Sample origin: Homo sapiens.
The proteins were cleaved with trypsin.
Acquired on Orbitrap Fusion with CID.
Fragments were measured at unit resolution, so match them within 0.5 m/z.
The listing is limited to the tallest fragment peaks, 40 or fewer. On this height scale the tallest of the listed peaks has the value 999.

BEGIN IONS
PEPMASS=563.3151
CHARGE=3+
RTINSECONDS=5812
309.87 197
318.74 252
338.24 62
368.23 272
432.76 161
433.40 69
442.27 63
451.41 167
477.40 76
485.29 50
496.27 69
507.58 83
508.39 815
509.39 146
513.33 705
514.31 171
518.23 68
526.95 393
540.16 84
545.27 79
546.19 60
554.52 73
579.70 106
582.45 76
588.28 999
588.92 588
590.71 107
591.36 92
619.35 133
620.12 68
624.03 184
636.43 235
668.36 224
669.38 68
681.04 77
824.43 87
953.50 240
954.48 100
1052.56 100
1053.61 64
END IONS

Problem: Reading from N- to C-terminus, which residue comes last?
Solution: It is lysine (K).

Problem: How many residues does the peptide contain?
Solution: 13 amino acid residues.

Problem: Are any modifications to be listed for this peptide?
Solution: Yes. To be listed: a TMTpro tag on K13.

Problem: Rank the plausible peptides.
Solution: VDINAPDVEVQGK(+304.21) (confidence 99%)

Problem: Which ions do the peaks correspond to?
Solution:
588.28,y8(2+)
508.39,y2
513.33,b5
526.95,b10(2+)
368.23,y4(2+)
318.74,y3(2+)
953.50,b9
636.43,y3
624.03,y9(2+)
514.31,b5 iso1
451.41,y1
432.76,y5(2+)
509.39,y2 iso1
619.35,b12(2+)
590.71,b11(2+)
1052.56,b10
954.48,b9 iso1
824.43,b8
540.16,y7(2+)
681.04,y10(2+)
477.40,b9(2+)
496.27,b5-17
1053.61,b10 iso1
442.27,b4
485.29,a5

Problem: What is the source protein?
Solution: Neuroblast differentiation-associated protein AHNAK (AHNAK, Q09666), residues 3385 to 3397.

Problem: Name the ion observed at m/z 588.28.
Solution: It is y8(2+) at m/z 588.28: the last 8 residues (PDVEVQGK), charge 2+.

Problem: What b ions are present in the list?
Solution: b4, b5, b8, b9, b10, b11 and b12.

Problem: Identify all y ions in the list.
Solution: y1, y2, y3, y4, y5, y7, y8, y9 and y10.